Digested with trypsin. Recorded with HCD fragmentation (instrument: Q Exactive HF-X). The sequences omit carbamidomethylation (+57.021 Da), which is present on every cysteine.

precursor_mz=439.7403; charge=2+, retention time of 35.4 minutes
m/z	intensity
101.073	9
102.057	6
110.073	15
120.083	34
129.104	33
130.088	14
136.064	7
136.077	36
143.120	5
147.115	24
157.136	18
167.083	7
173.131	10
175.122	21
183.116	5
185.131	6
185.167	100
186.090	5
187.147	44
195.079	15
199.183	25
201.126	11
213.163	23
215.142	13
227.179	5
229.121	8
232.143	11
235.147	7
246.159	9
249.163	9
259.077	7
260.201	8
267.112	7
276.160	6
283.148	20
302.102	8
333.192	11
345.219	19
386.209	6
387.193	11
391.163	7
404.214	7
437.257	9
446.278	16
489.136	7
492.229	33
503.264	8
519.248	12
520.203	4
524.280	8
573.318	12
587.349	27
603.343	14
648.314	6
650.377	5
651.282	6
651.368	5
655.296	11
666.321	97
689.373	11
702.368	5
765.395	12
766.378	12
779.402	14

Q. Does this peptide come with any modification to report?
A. No.

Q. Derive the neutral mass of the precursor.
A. Multiplying (m/z − 1.00728) by 2 gives a neutral mass of 877.466 Da.

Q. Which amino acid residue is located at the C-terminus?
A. Lysine, symbol K.

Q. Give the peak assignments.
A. a2 = 185.167; y5 = 666.321; immonium F = 120.083; y1-H2O = 129.104; y1 = 147.115; b2 = 213.163; y6 = 779.402; y1-NH3 = 130.088; y4 = 519.248; y3-NH3 = 387.193; immonium Q = 101.073; internal-FDQ = 391.163; immonium E = 102.057; y3-H2O = 386.209; y2 = 276.160; y5-H2O = 648.314

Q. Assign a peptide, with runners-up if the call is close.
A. VIFDQEK (almost certain, 99%)

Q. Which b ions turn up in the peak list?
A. b2.